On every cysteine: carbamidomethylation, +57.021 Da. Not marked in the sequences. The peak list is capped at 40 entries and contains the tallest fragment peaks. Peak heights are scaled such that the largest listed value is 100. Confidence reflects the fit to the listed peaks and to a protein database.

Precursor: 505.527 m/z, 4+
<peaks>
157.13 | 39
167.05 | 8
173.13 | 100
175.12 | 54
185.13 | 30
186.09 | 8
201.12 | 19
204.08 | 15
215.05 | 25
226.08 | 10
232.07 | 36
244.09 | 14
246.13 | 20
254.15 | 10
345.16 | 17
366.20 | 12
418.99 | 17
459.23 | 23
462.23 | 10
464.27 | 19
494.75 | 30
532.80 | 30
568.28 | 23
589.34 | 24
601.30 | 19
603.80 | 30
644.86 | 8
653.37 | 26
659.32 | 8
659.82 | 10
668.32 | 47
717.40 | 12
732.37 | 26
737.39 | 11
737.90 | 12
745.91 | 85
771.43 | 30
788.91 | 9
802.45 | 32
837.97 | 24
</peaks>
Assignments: y1 +R 175.12; y4 +TAD 462.23; y7 +PVL 771.43; y8++ +R 464.27; y9++ +H 532.80; y10++ +L 589.34; y11++ +Q 653.37; y12++ +Q 717.40; y13++ +G 745.91; y14++ +L 802.45; y15++ +A 837.97; b2 +AC 232.07; b3 +L 345.16; y11-NH3++ 644.86; y13-NH3++ 737.39; a2 204.08; int. LA-CO 157.13; int. LA 185.13; int. GQ 186.09; y13-NH3++ isotope 737.90
Plausible peptides:
* ACLALGQQLHRPVLTADR 99%
Modifications: only the fixed ones
Chemical formula: C86H147N29O25S
Intensity explained: 53%
Backbone bonds with an ion: 12 of 17
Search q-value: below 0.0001
From protein: PIN domain-containing protein (NITMOv2_3011, A0A0K2GEP3)
Protein positions: 95-112
Organism: Nitrospira moscoviensis
Order not shown by the fragments: A1-C2, P12-L14, T15-D17

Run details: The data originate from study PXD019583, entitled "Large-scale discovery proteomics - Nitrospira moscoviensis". Biological source: Nitrospira moscoviensis. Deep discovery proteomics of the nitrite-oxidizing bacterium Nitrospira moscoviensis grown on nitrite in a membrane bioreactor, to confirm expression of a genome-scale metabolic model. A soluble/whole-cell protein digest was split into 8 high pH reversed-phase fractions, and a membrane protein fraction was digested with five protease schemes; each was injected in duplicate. Recorded for this sample: run type: fraction series; strain: M-1; genome: NZ_CP011801.1; material: cells; medium: NOB mineral salts medium with nitrite; setting: membrane bioreactor, steady state; extract: soluble protein fraction, high pH reversed-phase fractionated; fraction: high pH fraction 6. Protease: trypsin. Measured on Q Exactive.